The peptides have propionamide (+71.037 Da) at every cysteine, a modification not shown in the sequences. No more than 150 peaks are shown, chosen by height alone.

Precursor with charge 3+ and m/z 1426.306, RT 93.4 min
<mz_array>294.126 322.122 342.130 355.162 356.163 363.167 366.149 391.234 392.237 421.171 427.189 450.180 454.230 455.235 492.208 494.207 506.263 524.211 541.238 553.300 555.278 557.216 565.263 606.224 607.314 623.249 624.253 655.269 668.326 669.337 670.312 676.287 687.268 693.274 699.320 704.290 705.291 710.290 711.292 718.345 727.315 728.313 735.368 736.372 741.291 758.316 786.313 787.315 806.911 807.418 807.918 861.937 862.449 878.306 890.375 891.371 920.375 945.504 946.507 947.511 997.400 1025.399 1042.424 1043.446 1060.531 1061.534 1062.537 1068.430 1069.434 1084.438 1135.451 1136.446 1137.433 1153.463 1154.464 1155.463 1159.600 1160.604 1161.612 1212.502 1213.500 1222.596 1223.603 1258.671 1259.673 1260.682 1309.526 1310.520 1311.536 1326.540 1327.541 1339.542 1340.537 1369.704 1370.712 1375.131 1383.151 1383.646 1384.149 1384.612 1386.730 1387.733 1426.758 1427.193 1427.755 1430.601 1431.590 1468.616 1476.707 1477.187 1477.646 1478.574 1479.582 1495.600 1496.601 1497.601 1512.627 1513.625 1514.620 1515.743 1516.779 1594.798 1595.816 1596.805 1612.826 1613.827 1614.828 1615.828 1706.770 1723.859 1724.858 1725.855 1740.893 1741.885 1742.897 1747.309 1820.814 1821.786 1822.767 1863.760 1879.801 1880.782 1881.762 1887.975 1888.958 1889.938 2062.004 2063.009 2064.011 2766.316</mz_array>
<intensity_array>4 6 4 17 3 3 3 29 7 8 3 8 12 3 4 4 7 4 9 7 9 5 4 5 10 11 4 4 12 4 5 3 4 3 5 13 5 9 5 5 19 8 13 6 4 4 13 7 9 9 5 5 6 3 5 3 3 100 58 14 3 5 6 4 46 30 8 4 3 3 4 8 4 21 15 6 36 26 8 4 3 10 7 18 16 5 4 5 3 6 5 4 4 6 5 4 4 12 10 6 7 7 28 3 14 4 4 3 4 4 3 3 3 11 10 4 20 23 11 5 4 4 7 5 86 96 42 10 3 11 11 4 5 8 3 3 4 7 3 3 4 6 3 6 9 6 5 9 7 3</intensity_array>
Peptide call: MAYQEYPNSQNWPEDTNFCFQPEQVVDPIQTDPFK - secure
Mods: only the fixed ones; Theoretical neutral mass: 4275.8830 Da; Matched intensity: 76%; Cleavages seen: 21 of 34; From protein: Microtubule-associated protein 4 (MAP4, P27816); Position in protein: 108-142; Precursor neutral mass: 4275.896 Da
Fragment ions: FC-28 internal 294.126; FC internal 322.122; PED internal 342.130; QPE internal 355.162; QPE internal 13C 356.163; AYQ internal 363.167; b3 366.149; y3 391.234; y3 13C 392.237; YQE internal 421.171; CFQ internal 450.180; PEQV internal 454.230; PEQV internal 13C 455.235; AYQE internal 492.208; b4 494.207; y4 506.263; PNSQN internal 541.238; PEQVV internal 553.300; PIQTD internal 555.278; b5-17 606.224; y5 607.314; b5 623.249; b5 13C 624.253; PEQVVD internal 668.326; PEDTNF internal 704.290; PEDTNF internal 13C 705.291; y6-17 718.345; PNSQNW internal 727.315; PNSQNW internal 13C 728.313; y6 735.368; y6 13C 736.372; a6 758.316; b6 786.313; b6 13C 787.315; y14^2 806.911; y14^2 13C 807.418; y14^2 13C2 807.918; y15-18^2 861.937; y8 945.504; y8 13C 946.507; y8 13C2 947.511; b8 997.400; y9 1060.531; y9 13C 1061.534; y9 13C2 1062.537; b9 1084.438; y10 1159.600; y10 13C 1160.604; y10 13C2 1161.612; b10 1212.502; b10 13C 1213.500; y11 1258.671; y11 13C 1259.673; y11 13C2 1260.682; b11-17 1309.526; b11-17 13C 1310.520; b11 1326.540; b11 13C 1327.541; y12-17 1369.704; y12-17 13C 1370.712; y23^2 1383.151; y12 1386.730; y12 13C 1387.733; b12-17 1495.600; b12-17 13C 1496.601; b12-17 13C2 1497.601; b12 1512.627; b12 13C 1513.625; b12 13C2 1514.620; y14-18 1594.798; y14-17 1595.816; y14-17 13C 1596.805; y14 1612.826; y14 13C 1613.827; y14 13C2 1614.828; y14 13C3 1615.828; y15-17 1723.859; y15-17 13C 1724.858; y15-17 13C2 1725.855; y15 1740.893; y15 13C 1741.885; y15 13C2 1742.897; y17 2062.004; y17 13C 2063.009; y17 13C2 2064.011

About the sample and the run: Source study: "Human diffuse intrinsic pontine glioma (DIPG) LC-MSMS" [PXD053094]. The sample analysed here came from Homo sapiens. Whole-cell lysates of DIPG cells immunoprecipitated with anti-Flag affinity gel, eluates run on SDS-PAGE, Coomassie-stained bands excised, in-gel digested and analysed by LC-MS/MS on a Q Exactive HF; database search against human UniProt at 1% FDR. Sample details: material: anti-Flag immunoprecipitate from whole-cell lysate; extract: Flag affinity pull-down, SDS-PAGE gel bands. Digestion was done with trypsin. Instrument: Q Exactive HF (fragmentation by HCD).